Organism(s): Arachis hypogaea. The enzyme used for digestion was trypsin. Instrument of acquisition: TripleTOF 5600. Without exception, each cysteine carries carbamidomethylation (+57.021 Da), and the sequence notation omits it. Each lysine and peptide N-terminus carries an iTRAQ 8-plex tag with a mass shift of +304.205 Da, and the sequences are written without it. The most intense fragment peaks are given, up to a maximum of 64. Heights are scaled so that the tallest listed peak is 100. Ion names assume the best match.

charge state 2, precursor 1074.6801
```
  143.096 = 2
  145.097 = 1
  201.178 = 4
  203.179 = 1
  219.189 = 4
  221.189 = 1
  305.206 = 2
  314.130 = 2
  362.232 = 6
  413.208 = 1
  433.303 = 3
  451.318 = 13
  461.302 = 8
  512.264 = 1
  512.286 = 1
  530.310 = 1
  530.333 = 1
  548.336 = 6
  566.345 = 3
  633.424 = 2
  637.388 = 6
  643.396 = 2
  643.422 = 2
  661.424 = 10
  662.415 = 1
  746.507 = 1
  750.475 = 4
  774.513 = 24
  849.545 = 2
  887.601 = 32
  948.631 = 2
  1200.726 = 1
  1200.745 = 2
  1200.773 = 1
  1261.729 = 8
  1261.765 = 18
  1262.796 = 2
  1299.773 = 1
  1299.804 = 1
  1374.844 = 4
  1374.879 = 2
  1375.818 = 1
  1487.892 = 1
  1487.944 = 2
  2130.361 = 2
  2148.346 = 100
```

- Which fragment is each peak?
  y1 451.318
y2 566.345
y3 637.388
y4 750.475
y5 849.545
y9 1261.729
y11 1487.892
b1 362.232
b2 461.302
b3 548.336
b4 661.424
b5 774.513
b6 887.601
b9 1200.726
b10 1299.773
b3-H2O 530.333
b4-H2O 643.396
a2 433.303
a4 633.424
a5 746.507

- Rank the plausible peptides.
  GVSLLLPTDVVIADK
Certainty: near certain

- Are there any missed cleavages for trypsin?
  No.

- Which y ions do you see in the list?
  y1, y2, y3, y4, y5, y9 and y11.

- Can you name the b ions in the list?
  b1, b2, b3, b4, b5, b6, b9 and b10.